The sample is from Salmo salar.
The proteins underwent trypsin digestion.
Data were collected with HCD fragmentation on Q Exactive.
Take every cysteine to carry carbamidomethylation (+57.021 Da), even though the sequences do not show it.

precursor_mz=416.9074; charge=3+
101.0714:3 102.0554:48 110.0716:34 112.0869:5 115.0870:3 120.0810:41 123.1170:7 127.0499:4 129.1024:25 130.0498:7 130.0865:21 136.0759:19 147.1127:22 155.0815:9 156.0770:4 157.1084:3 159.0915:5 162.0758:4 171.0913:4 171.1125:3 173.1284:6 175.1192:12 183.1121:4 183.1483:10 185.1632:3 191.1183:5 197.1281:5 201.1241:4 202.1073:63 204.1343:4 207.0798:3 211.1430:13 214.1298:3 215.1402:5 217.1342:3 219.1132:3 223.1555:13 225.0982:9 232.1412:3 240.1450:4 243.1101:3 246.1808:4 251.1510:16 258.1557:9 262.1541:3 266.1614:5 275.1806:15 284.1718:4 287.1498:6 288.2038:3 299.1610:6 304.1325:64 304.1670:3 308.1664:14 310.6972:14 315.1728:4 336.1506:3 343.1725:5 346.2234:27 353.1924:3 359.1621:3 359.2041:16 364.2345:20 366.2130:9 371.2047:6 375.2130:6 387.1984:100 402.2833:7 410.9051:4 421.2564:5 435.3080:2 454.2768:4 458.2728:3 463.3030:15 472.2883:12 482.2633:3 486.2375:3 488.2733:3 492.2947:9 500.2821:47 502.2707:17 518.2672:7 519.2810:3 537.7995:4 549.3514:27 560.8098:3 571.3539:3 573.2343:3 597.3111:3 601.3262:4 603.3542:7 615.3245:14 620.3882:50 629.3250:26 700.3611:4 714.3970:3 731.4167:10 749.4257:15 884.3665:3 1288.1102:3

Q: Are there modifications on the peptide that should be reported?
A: No.

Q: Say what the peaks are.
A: 387.20 -> b3, 620.39 -> y5, 102.06 -> E immonium, 500.28 -> b4, 120.08 -> F immonium, 549.35 -> y4, 629.33 -> b5, 129.10 -> y1-H2O, 147.11 -> y1, 130.09 -> y1-NH3, 502.27 -> b8(2+), 359.20 -> a3, 749.43 -> y6, 275.18 -> y4(2+), 310.70 -> y5(2+), 472.29 -> a4, 731.42 -> y6-H2O, 258.16 -> b2, 366.21 -> y6-H2O(2+), 402.28 -> y3, 375.21 -> AFR internal, 112.09 -> R-NH3 immonium, 191.12 -> AF-CO internal, 601.33 -> a5, 246.18 -> y2, 410.91 -> prec-H2O(3+), 700.36 -> b6, 240.15 -> b2-H2O, 537.80 -> y9-H2O(2+), 219.11 -> AF internal

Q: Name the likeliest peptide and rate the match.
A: RTELEAFRVK, probability 99%

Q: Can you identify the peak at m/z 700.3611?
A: At m/z 700.3611: b6, corresponding to the first 6 residues (RTELEA), charge 1+.

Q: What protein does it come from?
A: Apolipoprotein A-I (APOA1, B5XBH3), residues 151 to 160.

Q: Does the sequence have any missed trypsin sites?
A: The number of missed sites is 2: after R1 and R8.

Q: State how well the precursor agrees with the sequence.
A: Theory gives m/z 416.9068; the error is then +1.4 ppm.